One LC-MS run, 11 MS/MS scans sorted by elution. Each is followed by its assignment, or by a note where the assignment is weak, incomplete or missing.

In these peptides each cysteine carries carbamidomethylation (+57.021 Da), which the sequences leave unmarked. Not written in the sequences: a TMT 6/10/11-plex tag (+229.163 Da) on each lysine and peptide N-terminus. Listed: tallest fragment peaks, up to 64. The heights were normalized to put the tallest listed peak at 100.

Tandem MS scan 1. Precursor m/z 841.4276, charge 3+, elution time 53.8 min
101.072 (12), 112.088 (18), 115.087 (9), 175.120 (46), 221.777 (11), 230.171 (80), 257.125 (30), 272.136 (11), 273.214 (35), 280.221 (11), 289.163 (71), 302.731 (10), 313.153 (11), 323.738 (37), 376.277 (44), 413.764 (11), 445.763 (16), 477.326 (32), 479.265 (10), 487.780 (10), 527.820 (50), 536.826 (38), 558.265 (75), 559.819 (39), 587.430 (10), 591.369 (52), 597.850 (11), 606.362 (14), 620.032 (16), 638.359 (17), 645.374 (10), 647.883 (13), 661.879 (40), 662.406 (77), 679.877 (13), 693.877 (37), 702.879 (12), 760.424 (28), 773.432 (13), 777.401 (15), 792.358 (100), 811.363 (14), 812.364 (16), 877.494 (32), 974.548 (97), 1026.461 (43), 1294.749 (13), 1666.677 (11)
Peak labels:
* 376.277 = y_1
* 477.326 = y_2
* 591.369 = y_3
* 662.406 = y_4
* 877.494 = y_6
* 974.548 = y_7
* 487.780 = y_7^2
* 587.430 = b_1
* 645.374 = y_4-NH3
* 773.432 = y_5-NH3
* 479.265 = y_7-NH3^2
* 445.763 = b_4-H3PO4^2
* 559.819 = b_6-H3PO4^2
* 313.153 = internal QPS
* 101.072 = immonium Q
* 230.171 = whole tag
Match: KSM[Oxidation]S[Phospho]LDM[Oxidation]GQPSQANTK
Confidence: 0.80
Close rivals: KS[Phospho]M[Oxidation]SLDM[Oxidation]GQPSQANTK (prob. 0.15)
Organism: Mus musculus; Measured neutral mass: 2521.261 Da

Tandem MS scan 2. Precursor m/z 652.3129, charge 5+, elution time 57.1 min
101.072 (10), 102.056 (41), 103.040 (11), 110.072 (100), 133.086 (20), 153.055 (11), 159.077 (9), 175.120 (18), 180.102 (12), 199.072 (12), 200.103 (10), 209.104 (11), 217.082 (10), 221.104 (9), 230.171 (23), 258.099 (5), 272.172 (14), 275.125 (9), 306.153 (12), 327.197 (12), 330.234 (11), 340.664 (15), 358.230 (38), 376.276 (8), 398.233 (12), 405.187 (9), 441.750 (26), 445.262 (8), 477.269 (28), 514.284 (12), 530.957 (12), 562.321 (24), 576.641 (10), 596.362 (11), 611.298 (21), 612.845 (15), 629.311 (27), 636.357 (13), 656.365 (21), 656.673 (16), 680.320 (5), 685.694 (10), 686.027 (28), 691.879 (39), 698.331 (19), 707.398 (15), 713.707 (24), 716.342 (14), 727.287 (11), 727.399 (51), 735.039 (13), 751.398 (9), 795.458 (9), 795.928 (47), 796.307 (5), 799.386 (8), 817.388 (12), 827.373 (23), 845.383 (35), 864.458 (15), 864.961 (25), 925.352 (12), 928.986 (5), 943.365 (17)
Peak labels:
* 175.120 = y_1
* 272.172 = y_2
* 596.362 = y_5
* 327.197 = y_6^2
* 795.458 = y_8
* 398.233 = y_8^2
* 441.750 = y_9^2
* 477.269 = y_10^2
* 562.321 = y_12^2
* 612.845 = y_13^2
* 656.365 = y_14^2
* 691.879 = y_15^2
* 727.399 = y_16^2
* 795.928 = y_17^2
* 530.957 = y_17^3
* 864.458 = y_18^2
* 576.641 = y_18^3
* 685.694 = y_21^3
* 358.230 = b_1
* 445.262 = b_2
* 727.287 = b_4
* 943.365 = b_6
* 845.383 = b_22^3
* 636.357 = y_6-NH3
* 707.398 = y_7-NH3
* 514.284 = b_3-H3PO4
* 629.311 = b_4-H3PO4
* 716.342 = b_5-H3PO4
* 796.307 = b_5-H2O
* 925.352 = b_6-H2O
* 330.234 = a_1
* 159.077 = internal AS
* 199.072 = internal SE-H2O
* 200.103 = internal AQ
* 209.104 = internal HA
* 217.082 = internal SE
* 275.125 = internal HH
* 101.072 = immonium Q
* 102.056 = immonium E
* 110.072 = immonium H
* 230.171 = whole tag
* 864.961 = y_18^2+i
Match: QSS[Phospho]DSELM[Oxidation]AQQHHAASTGLASAAGPARPR
Confidence: 0.95
Close rivals: none found
Precursor mass error: +1.0 ppm; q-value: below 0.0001; Organism: Mus musculus; Measured neutral mass: 3256.528 Da; Residues the ladder does not order: S3-D4, S5-E6, L7-M8, A9-Q11, G18-L19, P25-R27

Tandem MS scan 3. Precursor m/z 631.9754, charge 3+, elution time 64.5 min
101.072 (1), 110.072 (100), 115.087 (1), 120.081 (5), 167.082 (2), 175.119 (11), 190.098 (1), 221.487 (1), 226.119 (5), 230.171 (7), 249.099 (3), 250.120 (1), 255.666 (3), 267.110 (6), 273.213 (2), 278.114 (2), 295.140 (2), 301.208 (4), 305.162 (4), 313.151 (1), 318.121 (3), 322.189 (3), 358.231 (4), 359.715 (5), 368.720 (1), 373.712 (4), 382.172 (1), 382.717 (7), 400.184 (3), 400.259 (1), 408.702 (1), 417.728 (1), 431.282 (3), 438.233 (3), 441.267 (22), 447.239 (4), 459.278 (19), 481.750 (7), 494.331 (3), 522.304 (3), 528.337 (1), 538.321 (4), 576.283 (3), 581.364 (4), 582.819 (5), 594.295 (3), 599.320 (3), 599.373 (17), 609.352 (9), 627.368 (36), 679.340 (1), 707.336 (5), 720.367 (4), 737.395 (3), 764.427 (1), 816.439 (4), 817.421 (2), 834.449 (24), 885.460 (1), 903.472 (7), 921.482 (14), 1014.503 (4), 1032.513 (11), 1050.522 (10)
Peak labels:
* 175.119 = y_1
* 322.189 = y_2
* 522.304 = y_4
* 737.395 = y_6
* 834.449 = y_7
* 417.728 = y_7^2
* 921.482 = y_8
* 1050.522 = y_9
* 594.295 = y_10^2
* 301.208 = b_1
* 358.231 = b_2
* 707.336 = b_5
* 305.162 = y_2-NH3
* 720.367 = y_6-NH3
* 816.439 = y_7-H2O
* 817.421 = y_7-NH3
* 903.472 = y_8-H2O
* 1032.513 = y_9-H2O
* 441.267 = b_3-H3PO4
* 538.321 = b_4-H3PO4
* 609.352 = b_5-H3PO4
* 373.712 = b_6-H3PO4^2
* 438.233 = b_7-H3PO4^2
* 481.750 = b_8-H3PO4^2
* 273.213 = a_1
* 679.340 = a_5
* 599.320 = p-H3PO4^3
* 226.119 = internal PQ
* 249.099 = internal HE-H2O
* 267.110 = internal HE
* 295.140 = internal SPQ-H2O
* 313.151 = internal SPQ
* 400.184 = internal SPQS
* 101.072 = immonium Q
* 110.072 = immonium H
* 120.081 = immonium F
* 230.171 = whole tag
Match: AGT[Phospho]PAHESPQSSIFR
Confidence: 0.90
Close rivals: AGTPAHES[Phospho]PQSSIFR (prob. 0.05)
Precursor mass error: +3.1 ppm; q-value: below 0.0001; Measured neutral mass: 1892.904 Da; Residues the ladder does not order: T3-A5, Q10-S11, S12-I13

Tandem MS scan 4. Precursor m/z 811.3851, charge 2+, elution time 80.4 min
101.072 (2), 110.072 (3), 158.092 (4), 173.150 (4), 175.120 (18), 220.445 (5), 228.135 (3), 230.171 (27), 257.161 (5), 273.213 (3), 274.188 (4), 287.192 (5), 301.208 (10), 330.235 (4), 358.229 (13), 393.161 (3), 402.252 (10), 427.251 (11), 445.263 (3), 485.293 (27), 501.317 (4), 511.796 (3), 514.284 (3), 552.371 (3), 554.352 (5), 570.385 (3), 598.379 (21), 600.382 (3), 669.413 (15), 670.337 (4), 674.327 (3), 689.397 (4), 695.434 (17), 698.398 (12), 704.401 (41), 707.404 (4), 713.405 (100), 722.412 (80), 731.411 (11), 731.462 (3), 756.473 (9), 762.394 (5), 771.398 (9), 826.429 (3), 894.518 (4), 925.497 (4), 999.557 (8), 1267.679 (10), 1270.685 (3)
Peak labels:
* 175.120 = y_1
* 274.188 = y_2
* 402.252 = y_3
* 501.317 = y_4
* 600.382 = y_5
* 756.473 = y_7
* 287.192 = b_1
* 358.229 = b_2
* 158.092 = y_1-NH3
* 257.161 = y_2-NH3
* 999.557 = y_10-H3PO4
* 427.251 = b_3-H3PO4
* 514.284 = b_4-H3PO4
* 330.235 = a_2
* 762.394 = p-H3PO4^2
* 101.072 = immonium Q
* 230.171 = whole tag
Match: GAS[Phospho]SSS[Phospho]GVVVQVR
Confidence: 0.40
Close rivals: GAS[Phospho]SS[Phospho]SGVVVQVR (prob. 0.30); GASS[Phospho]SS[Phospho]GVVVQVR (prob. 0.10); GASS[Phospho]S[Phospho]SGVVVQVR (prob. 0.10)
Organism: Mus musculus; Measured neutral mass: 1620.756 Da

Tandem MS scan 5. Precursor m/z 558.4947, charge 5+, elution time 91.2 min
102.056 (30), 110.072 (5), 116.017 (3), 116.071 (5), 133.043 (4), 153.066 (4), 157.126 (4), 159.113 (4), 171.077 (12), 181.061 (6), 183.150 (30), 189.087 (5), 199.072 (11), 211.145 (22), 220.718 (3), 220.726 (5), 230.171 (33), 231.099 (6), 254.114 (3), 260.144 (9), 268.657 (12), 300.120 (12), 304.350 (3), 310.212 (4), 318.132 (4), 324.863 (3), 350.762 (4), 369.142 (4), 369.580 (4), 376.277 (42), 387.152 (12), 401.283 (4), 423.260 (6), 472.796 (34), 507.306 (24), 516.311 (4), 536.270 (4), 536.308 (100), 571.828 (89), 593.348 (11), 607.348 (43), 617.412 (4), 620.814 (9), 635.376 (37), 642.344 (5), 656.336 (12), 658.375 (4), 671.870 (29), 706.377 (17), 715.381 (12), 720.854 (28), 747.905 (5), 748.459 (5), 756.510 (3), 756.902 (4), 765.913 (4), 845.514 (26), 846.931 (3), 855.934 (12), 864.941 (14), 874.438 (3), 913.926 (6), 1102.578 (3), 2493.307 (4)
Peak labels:
* 376.277 = y_1
* 536.308 = y_2
* 268.657 = y_2^2
* 635.376 = y_3
* 748.459 = y_4
* 845.514 = y_5
* 423.260 = y_5^2
* 516.311 = y_7^2
* 350.762 = b_2^2
* 472.796 = b_4^2
* 620.814 = b_6^2
* 656.336 = b_7^2
* 720.854 = b_8^2
* 260.144 = y_2-NH3^2
* 507.306 = b_5-H3PO4^2
* 571.828 = b_6-H3PO4^2
* 607.348 = b_7-H3PO4^2
* 671.870 = b_8-H3PO4^2
* 715.381 = b_9-H3PO4^2
* 765.913 = b_10-H3PO4^2
* 913.926 = b_12-H2O^2
* 171.077 = internal ST-H2O
* 183.150 = internal PL-CO
* 189.087 = internal ST
* 211.145 = internal PL
* 231.099 = internal TE
* 300.120 = internal EST-H2O
* 310.212 = internal VPL
* 318.132 = internal EST
* 102.056 = immonium E
* 133.043 = immonium C(cam)
* 230.171 = whole tag
Match: LKEDS[Phospho]EAESTESVPLVCK
Confidence: 0.99
Close rivals: none found
Precursor mass error: +5.3 ppm; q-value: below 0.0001; Organism: Mus musculus; Measured neutral mass: 2787.437 Da; Residues the ladder does not order: L1-K2, E3-D4, S5-E6, S9-E11, S12-V13

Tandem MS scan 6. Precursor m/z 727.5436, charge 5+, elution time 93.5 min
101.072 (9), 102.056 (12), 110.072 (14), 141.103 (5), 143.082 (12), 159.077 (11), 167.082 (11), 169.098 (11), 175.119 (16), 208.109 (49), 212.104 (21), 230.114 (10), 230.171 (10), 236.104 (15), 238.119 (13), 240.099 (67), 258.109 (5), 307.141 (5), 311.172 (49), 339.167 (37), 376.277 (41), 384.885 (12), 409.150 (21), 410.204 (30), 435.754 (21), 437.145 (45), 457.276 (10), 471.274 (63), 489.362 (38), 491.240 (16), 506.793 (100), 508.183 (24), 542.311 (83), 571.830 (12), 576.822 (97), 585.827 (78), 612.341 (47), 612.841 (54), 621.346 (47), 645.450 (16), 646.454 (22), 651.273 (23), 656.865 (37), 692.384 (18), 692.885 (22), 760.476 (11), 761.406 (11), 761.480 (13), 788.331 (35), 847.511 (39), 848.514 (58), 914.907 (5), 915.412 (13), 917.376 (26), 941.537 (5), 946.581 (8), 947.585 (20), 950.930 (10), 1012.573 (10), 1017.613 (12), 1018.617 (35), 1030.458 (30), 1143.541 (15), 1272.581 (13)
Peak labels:
* 175.119 = y_1
* 491.240 = y_4
* 651.273 = y_5
* 788.331 = y_6
* 917.376 = y_7
* 1030.458 = y_8
* 1143.541 = y_9
* 1272.581 = y_10
* 914.907 = y_17^2
* 435.754 = b_7^2
* 941.537 = b_8
* 471.274 = b_8^2
* 1012.573 = b_9
* 506.793 = b_9^2
* 542.311 = b_10^2
* 585.827 = b_11^2
* 621.346 = b_12^2
* 656.865 = b_13^2
* 692.384 = b_14^2
* 576.822 = b_11-H2O^2
* 612.341 = b_12-H2O^2
* 141.103 = internal PA-CO
* 143.082 = internal AA
* 159.077 = internal AS
* 169.098 = internal PA
* 212.104 = internal AAS-H2O
* 230.114 = internal AAS
* 240.099 = internal QE-H2O
* 258.109 = internal QE
* 101.072 = immonium Q
* 102.056 = immonium E
* 110.072 = immonium H
* 230.171 = whole tag
* 612.841 = b_12-H2O^2+i
* 692.885 = b_14^2+i
Match: RPAASSAAAASAAASS[Phospho]PAGGGGEAQELLEHCGVCR
Confidence: 0.80
Close rivals: RPAASSAAAASAAAS[Phospho]SPAGGGGEAQELLEHCGVCR (prob. 0.20)
Organism: Mus musculus; Measured neutral mass: 3632.682 Da

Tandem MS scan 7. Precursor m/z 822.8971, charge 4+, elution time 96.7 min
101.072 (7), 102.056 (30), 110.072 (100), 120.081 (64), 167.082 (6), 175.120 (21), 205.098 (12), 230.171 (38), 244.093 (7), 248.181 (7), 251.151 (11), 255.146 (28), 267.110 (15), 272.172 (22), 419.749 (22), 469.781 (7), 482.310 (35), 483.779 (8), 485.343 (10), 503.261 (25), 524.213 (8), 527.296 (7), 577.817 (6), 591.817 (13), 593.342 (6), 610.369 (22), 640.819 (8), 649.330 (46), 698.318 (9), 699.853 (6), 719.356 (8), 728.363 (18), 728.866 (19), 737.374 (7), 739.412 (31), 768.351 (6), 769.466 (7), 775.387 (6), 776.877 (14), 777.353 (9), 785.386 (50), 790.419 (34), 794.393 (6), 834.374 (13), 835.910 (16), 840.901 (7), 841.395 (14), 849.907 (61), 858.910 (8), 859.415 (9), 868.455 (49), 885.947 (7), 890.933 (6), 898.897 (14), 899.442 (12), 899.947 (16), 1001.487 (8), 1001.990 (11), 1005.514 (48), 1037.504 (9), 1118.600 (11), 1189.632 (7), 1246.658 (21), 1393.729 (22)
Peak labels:
* 175.120 = y_1
* 272.172 = y_2
* 482.310 = y_4
* 610.369 = y_5
* 739.412 = y_6
* 868.455 = y_7
* 1005.514 = y_8
* 503.261 = y_8^2
* 1118.600 = y_9
* 1189.632 = y_10
* 1246.658 = y_11
* 1393.729 = y_12
* 485.343 = b_2
* 769.466 = b_4
* 698.318 = b_9^2
* 777.353 = b_11^2
* 834.374 = b_12^2
* 898.897 = b_13^2
* 255.146 = y_2-NH3
* 593.342 = y_5-NH3
* 419.749 = b_5-H3PO4^2
* 483.779 = b_6-H3PO4^2
* 527.296 = b_7-H3PO4^2
* 591.817 = b_8-H3PO4^2
* 649.330 = b_9-H3PO4^2
* 699.853 = b_10-H3PO4^2
* 728.363 = b_11-H3PO4^2
* 768.351 = b_11-H2O^2
* 785.386 = b_12-H3PO4^2
* 849.907 = b_13-H3PO4^2
* 899.442 = b_14-H3PO4^2
* 1001.487 = b_16-H3PO4^2
* 205.098 = internal FG
* 244.093 = internal NE
* 251.151 = internal LH
* 267.110 = internal HE
* 524.213 = internal HEEQ
* 101.072 = immonium Q
* 102.056 = immonium E
* 110.072 = immonium H
* 120.081 = immonium F
* 230.171 = whole tag
* 728.866 = b_11-H3PO4^2+i
* 899.947 = b_14-H3PO4^2+i
* 1001.990 = b_16-H3PO4^2+i
Match: VRHFS[Phospho]QSEDTGNEVFGALHEEQPLPR
Confidence: 0.99
Close rivals: none found
Precursor mass error: +0.9 ppm; Organism: Mus musculus; Measured neutral mass: 3287.559 Da; Residues the ladder does not order: V1-R2, H3-F4, S5-D9, T10-G11, P23-L24

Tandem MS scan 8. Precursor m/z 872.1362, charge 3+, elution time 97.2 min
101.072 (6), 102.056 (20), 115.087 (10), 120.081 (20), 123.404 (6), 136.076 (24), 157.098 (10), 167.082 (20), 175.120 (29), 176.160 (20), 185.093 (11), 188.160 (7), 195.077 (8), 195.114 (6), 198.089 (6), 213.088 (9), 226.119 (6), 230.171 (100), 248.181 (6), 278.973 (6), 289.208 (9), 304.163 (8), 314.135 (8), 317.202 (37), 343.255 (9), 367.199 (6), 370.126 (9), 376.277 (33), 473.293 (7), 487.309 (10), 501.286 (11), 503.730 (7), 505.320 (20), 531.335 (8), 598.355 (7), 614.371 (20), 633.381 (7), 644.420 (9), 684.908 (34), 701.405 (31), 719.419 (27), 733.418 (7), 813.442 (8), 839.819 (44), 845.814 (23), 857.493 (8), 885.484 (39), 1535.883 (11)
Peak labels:
* 175.120 = y_1
* 304.163 = y_2
* 684.908 = y_10^2
* 317.202 = b_1
* 501.286 = b_3
* 614.371 = b_4
* 701.405 = b_5
* 885.484 = b_7
* 719.419 = y_11-H3PO4^2
* 289.208 = a_1
* 473.293 = a_3
* 857.493 = a_7
* 102.056 = immonium E
* 230.171 = whole tag
Match: SPSLSPSPPS[Phospho]PIEKTPLGER
Confidence: 0.85
Close rivals: none found
Precursor mass error: +1.8 ppm; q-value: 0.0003; Organism: Mus musculus; Measured neutral mass: 2613.387 Da; Residues the ladder does not order: P2-S3, P6-S7, P8-S10, P11-G18

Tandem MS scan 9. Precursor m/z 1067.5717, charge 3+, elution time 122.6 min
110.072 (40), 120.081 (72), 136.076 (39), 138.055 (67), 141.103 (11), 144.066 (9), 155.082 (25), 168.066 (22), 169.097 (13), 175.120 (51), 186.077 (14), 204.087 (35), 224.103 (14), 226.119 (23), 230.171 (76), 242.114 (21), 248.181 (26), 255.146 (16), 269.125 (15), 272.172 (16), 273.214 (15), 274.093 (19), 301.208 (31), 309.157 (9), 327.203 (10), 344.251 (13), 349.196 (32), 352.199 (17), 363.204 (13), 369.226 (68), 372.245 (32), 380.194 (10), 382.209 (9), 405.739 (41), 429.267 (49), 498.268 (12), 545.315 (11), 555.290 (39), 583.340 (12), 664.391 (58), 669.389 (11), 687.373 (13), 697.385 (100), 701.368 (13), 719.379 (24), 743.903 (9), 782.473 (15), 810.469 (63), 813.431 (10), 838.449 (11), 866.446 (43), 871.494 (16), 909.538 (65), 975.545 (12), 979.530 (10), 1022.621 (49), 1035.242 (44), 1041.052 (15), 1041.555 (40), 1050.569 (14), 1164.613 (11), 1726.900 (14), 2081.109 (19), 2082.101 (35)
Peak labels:
* 175.120 = y_1
* 272.172 = y_2
* 369.226 = y_3
* 498.268 = y_4
* 301.208 = b_1
* 372.245 = b_2
* 429.267 = b_3
* 583.340 = b_5
* 697.385 = b_6
* 810.469 = b_7
* 909.538 = b_8
* 1022.621 = b_9
* 255.146 = y_2-NH3
* 352.199 = y_3-NH3
* 813.431 = y_12-H3PO4^2
* 1726.900 = y_13-H3PO4
* 2081.109 = y_17-H3PO4
* 1041.052 = y_17-H3PO4^2
* 273.214 = a_1
* 344.251 = a_2
* 669.389 = a_6
* 782.473 = a_7
* 224.103 = internal PGS-H2O
* 226.119 = internal AGP
* 242.114 = internal PGS
* 269.125 = internal PGN
* 327.203 = internal NLV
* 382.209 = internal PGNL
* 230.171 = whole tag
* 2082.101 = y_17-H3PO4+i
Match: AAGPGNLVLPGSLTAS[Phospho]LECVKEEPPR
Confidence: 0.80
Close rivals: AAGPGNLVLPGSLT[Phospho]ASLECVKEEPPR (prob. 0.10); AAGPGNLVLPGS[Phospho]LTASLECVKEEPPR (prob. 0.05)
Organism: Mus musculus; Measured neutral mass: 3199.693 Da

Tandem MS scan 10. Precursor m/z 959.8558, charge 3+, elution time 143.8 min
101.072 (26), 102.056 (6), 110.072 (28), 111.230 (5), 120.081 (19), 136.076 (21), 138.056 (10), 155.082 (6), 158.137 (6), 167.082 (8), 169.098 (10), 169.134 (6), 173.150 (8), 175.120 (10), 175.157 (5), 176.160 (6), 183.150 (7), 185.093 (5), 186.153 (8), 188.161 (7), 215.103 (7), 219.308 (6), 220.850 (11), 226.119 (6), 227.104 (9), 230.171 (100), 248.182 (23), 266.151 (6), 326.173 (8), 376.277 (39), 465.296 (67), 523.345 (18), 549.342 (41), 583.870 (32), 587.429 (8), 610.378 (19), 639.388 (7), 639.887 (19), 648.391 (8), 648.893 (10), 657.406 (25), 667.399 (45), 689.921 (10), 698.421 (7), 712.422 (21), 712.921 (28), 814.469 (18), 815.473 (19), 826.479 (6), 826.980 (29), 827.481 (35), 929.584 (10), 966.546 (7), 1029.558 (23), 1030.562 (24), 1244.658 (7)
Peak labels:
* 376.277 = y_1
* 523.345 = y_2
* 610.378 = y_3
* 667.399 = y_4
* 814.469 = y_5
* 1029.558 = y_7
* 587.429 = b_1
* 929.584 = b_5
* 465.296 = b_5^2
* 549.342 = b_7-H3PO4^2
* 648.391 = b_9-H3PO4^2
* 712.422 = b_10-H3PO4^2
* 826.479 = b_12-H3PO4^2
* 101.072 = immonium Q
* 120.081 = immonium F
* 230.171 = whole tag
* 648.893 = b_9-H3PO4^2+i
* 712.921 = b_10-H3PO4^2+i
* 1030.562 = y_7+i
Match: KLGGDVS[Phospho]PTQIDVSQFGSFK
Confidence: 0.99
Close rivals: none found
Precursor mass error: +5.6 ppm; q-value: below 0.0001; Organism: Mus musculus; Measured neutral mass: 2876.546 Da; Residues the ladder does not order: L2-D5, V6-V13, S14-Q15

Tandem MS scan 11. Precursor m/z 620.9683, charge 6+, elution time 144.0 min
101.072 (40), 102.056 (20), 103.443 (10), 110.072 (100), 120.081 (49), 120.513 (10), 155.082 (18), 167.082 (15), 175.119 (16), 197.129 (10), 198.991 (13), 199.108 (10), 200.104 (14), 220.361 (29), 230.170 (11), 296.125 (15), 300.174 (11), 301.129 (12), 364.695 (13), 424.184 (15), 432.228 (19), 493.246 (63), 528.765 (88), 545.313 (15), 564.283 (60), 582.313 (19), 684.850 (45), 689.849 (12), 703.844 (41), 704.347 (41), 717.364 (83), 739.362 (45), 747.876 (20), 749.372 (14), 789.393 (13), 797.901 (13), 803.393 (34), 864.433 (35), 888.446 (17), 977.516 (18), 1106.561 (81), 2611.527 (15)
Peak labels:
* 175.119 = y_1
* 300.174 = y_6^2
* 364.695 = y_7^2
* 493.246 = y_10^2
* 528.765 = y_11^2
* 564.283 = y_12^2
* 684.850 = y_14^2
* 749.372 = y_15^2
* 797.901 = y_16^2
* 432.228 = b_2
* 545.313 = b_3
* 717.364 = b_5
* 864.433 = b_6
* 977.516 = b_7
* 1106.561 = b_8
* 703.844 = b_10^2
* 739.362 = b_11^2
* 803.393 = b_12^2
* 888.446 = b_14^2
* 582.313 = y_6-NH3
* 789.393 = y_16-NH3^2
* 155.082 = internal GP
* 200.104 = internal AQ
* 301.129 = internal HY
* 101.072 = immonium Q
* 102.056 = immonium E
* 110.072 = immonium H
* 120.081 = immonium F
* 230.170 = whole tag
* 704.347 = b_10^2+i
Match: DSLGDFIEHYAQLGPSS[Phospho]PEQLAAGAEEGGGPRR
Confidence: 0.80
Close rivals: DSLGDFIEHYAQLGPS[Phospho]SPEQLAAGAEEGGGPRR (prob. 0.15)
Organism: Mus musculus; Measured neutral mass: 3719.766 Da

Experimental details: The sample originates from Mus musculus. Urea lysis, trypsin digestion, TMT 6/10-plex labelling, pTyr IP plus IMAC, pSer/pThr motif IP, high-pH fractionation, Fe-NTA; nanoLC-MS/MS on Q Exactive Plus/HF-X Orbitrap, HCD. Recorded for this sample: method: TMT labelled, phosphopeptide enrichment, LC-MS/MS. Digest: trypsin. The experiment used HCD for fragmentation.